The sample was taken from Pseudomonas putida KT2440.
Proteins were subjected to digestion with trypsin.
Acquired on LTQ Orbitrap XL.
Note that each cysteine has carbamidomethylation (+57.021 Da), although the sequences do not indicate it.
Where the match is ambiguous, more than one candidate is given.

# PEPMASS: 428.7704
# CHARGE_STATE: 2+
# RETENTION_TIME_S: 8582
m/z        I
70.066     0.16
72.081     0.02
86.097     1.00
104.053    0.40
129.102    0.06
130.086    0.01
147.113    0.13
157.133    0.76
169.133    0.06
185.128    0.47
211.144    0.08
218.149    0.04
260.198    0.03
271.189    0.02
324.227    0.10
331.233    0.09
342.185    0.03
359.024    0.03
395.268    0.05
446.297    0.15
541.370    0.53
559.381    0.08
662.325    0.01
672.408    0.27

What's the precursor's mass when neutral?
With 1.00728 as the proton mass, (m/z − 1.00728) × 2 = 855.526 Da.

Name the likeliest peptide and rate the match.
ALMPLLAK, confident, 98%

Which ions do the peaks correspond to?
70.066: P immonium, 86.097: L/I immonium, 104.053: M immonium, 129.102: y1-H2O, 130.086: y1-NH3, 147.113: y1, 157.133: a2, 185.128: b2, 211.144: internal PL, 218.149: y2, 271.189: y5²⁺, 324.227: internal PLL, 331.233: y3, 342.185: internal LMP, 395.268: internal PLLA, 541.370: y5, 672.408: y6

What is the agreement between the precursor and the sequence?
Error +1.2 ppm vs. calculated m/z 428.7699.

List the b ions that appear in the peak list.
b2.

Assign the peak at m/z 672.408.
The peak at m/z 672.408 comes from y6, that is, the last 6 residues (MPLLAK), charge 1+.